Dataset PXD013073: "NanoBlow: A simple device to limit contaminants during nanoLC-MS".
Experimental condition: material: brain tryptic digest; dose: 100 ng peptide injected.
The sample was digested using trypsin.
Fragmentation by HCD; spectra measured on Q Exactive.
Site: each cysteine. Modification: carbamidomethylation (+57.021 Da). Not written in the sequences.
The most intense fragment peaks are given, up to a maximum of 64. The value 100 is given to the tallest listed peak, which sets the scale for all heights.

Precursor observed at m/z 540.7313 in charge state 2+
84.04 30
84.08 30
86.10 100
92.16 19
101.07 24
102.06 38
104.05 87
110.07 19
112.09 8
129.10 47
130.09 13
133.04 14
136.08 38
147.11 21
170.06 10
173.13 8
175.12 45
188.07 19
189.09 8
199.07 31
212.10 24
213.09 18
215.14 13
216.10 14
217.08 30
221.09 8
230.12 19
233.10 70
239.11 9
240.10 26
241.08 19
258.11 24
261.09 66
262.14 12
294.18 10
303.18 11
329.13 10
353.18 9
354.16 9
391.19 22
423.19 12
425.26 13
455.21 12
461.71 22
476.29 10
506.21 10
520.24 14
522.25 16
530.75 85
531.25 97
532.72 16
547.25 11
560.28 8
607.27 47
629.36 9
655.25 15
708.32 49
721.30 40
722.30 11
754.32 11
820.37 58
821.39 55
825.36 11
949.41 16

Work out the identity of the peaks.
- immonium E-H2O, 84.04
- immonium K-NH3, 84.08
- immonium Q, 101.07
- immonium E, 102.06
- immonium M, 104.05
- y1-H2O, 129.10
- y1-NH3, 130.09
- y1, 147.11
- a2, 233.10
- b2, 261.09
- y2, 262.14
- y4, 506.21
- y6, 721.30
- y7, 820.37
- y8, 949.41

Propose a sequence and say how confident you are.
MEVSQEDDK
ID confidence: 99%
Likely interfering peptide: CPAVCTCSK, 2+, precursor 541.73. Ions: b3 329.13, y5 655.25, y6 754.32, y7 825.36